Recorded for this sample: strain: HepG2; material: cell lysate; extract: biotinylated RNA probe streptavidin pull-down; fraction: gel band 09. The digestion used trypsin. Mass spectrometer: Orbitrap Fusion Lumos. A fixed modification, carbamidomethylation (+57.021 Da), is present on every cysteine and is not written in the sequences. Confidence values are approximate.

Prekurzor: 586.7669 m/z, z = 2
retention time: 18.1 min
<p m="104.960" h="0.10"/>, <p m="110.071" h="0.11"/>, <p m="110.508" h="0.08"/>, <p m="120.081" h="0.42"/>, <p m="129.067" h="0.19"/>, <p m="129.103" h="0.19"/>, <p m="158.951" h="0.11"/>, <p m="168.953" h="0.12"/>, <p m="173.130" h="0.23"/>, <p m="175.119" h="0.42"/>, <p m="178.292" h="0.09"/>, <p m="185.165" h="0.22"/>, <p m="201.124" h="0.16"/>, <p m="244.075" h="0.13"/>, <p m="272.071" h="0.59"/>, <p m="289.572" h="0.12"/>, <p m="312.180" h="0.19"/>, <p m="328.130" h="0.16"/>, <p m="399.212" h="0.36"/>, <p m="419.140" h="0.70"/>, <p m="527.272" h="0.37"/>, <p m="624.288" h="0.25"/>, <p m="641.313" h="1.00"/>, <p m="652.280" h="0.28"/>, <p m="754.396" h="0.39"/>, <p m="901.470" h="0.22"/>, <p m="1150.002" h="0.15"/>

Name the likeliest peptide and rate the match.
[-17.0265]-QCFLNQSHR
Confidence: confident

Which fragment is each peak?
y5 at 641.313, b3 at 419.140, b2 at 272.071, y1 at 175.119, immonium F at 120.081, y6 at 754.396, y4 at 527.272, y3 at 399.212, y5-17 at 624.288, y7 at 901.470, y2 at 312.180, a2 at 244.075, immonium H at 110.071

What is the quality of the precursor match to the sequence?
With a calculated m/z of 586.7669, the error comes to 0.0 ppm.

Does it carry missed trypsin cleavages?
Missed sites: 0.